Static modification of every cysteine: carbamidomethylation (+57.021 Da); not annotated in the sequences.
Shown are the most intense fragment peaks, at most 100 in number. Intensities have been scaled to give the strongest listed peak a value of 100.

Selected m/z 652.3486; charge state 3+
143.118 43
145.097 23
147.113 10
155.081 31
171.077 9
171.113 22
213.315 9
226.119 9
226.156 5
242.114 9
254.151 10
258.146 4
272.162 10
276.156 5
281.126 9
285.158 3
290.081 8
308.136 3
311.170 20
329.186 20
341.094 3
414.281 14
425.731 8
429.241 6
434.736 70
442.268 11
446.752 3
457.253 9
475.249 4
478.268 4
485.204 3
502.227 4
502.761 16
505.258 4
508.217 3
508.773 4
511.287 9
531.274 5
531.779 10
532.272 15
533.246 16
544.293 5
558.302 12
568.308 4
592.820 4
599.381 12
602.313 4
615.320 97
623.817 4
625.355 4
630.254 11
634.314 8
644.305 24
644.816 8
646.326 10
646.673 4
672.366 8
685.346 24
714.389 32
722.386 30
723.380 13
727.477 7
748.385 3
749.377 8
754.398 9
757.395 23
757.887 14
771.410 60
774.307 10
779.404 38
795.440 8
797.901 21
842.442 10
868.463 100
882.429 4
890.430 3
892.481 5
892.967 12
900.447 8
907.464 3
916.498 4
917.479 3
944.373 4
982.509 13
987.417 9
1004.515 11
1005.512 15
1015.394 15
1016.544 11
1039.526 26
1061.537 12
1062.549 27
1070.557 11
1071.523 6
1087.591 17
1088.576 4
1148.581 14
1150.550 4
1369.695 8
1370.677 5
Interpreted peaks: -
Candidate peptides: no reliable match
Observed mass: 1954.024 Da

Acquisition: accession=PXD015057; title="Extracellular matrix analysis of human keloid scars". Sample source (organism): Homo sapiens. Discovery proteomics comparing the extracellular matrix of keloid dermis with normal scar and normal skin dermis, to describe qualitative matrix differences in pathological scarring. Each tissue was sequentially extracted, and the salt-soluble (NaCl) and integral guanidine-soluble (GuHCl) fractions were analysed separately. Experimental condition: material: dermis (de-epithelialized skin); extract: 0.5 M sodium chloride (loosely bound ECM fraction). The peptides result from digestion with trypsin. Acquisition was done on Q Exactive.